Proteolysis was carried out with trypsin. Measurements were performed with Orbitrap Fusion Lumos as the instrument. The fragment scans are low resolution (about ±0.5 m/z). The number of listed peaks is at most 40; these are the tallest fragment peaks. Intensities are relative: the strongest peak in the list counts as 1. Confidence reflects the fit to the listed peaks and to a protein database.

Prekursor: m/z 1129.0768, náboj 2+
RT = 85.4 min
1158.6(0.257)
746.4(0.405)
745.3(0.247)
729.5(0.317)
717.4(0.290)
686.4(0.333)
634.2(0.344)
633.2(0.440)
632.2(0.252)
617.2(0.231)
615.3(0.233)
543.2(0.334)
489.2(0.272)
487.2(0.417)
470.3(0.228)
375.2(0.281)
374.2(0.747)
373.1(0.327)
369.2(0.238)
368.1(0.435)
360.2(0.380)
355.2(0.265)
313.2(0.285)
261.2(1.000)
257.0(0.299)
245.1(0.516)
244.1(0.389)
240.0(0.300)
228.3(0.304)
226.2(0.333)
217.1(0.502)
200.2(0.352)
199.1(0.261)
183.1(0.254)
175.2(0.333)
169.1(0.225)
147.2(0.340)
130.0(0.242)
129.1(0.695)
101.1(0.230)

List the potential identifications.
IMDEQQQQVKDDIAQLLNK, probability 99%

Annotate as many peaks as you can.
y1-H2O = 129.1, y1 = 147.2, a2 = 217.1, b2 = 245.1, y2 = 261.2, b3 = 360.2, y3 = 374.2, y4-NH3 = 470.3, y4 = 487.2, b4 = 489.2, y5 = 615.3, b5 = 617.2, y6 = 686.4, a6 = 717.4, b6 = 745.3